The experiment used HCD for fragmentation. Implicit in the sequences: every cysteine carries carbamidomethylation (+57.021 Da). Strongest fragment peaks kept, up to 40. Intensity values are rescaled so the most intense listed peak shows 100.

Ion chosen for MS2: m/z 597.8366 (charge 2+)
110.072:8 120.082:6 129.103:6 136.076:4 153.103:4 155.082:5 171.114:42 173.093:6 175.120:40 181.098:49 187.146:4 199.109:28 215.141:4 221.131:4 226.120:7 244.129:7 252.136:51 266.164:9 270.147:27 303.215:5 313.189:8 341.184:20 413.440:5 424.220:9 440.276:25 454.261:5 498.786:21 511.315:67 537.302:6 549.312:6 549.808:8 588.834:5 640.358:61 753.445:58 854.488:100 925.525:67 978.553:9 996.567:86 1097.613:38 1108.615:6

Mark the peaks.
y1 175.120, y2 303.215, y3 440.276, y4 511.315, y5 640.358, y6 753.445, y7 854.488, y8 925.525, y9 996.567, y9++ 498.786, y10 1097.613, y10++ 549.312, b2 199.109, b3 270.147, b4 341.184, y8-H2O++ 454.261, y9-H2O 978.553, b2-H2O 181.098, b3-H2O 252.136, b5-H2O 424.220, b6-H2O 537.302, a2 171.114, a4 313.189, parent-H2O++ 588.834, internal TA-H2O 155.082, internal TA 173.093, internal TL-CO 187.146, internal TL 215.141, internal TAA-H2O 226.120, internal TAA 244.129, internal HK 266.164, imm H 110.072, y10++ M+1 549.808

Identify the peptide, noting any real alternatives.
PTAATLEAHKR
Certainty: confident, 99%

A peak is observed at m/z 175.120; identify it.
It is y1 at m/z 175.120: the last residue (R), charge 1+.

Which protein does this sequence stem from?
Transcription factor E4F1 (E4F1, Q66K89), residues 445 to 455.

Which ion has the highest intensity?
m/z 854.488 = y7; the last 7 residues (TLEAHKR), charge 1+.

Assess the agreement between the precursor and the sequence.
The theoretical value, m/z 597.8331, yields a relative error of +5.8 ppm.